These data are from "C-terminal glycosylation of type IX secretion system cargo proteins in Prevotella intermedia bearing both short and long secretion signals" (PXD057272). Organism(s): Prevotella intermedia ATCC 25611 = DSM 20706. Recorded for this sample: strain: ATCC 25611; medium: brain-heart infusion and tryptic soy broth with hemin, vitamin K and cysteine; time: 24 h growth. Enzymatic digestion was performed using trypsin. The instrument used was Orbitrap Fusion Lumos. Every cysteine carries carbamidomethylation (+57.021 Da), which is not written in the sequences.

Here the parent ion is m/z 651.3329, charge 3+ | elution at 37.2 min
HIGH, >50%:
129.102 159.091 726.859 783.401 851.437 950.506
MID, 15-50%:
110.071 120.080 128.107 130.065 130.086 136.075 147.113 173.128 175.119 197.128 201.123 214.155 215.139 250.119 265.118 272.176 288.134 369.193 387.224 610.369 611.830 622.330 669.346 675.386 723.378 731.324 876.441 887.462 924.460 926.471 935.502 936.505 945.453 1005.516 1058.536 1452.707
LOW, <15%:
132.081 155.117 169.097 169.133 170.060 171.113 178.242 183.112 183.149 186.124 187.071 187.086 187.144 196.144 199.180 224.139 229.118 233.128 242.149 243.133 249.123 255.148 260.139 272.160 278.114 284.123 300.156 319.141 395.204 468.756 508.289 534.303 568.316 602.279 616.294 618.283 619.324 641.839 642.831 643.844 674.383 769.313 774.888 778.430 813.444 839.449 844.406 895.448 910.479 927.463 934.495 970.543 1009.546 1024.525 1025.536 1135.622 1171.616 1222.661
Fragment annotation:
imm Y	136.075
imm W	159.091
a2	173.128
y1	175.119
b2-H2O	183.112
b2	201.123
b3-H2O	369.193
y3	395.204
y4	508.289
y10^2	568.316
y11^2	611.830
y5	622.330
y12^2	669.346
y6	723.378
y13^2	726.859
y14-NH3^2	774.888
y14^2	783.401
y7	851.437
y15^2	876.441
y8	950.506
y10	1135.622
y11	1222.661
y13	1452.707
Rank 1: VTWIDDSGKVQTNLGYR [0.99]
Molecular formula: C86H134N24O28 | Mass error: -1.6 ppm | Share of listed intensity explained: 36% | Precursor neutral mass: 1950.977 Da | Order not shown by the fragments: V1-T2, G8-K9, G15-Y16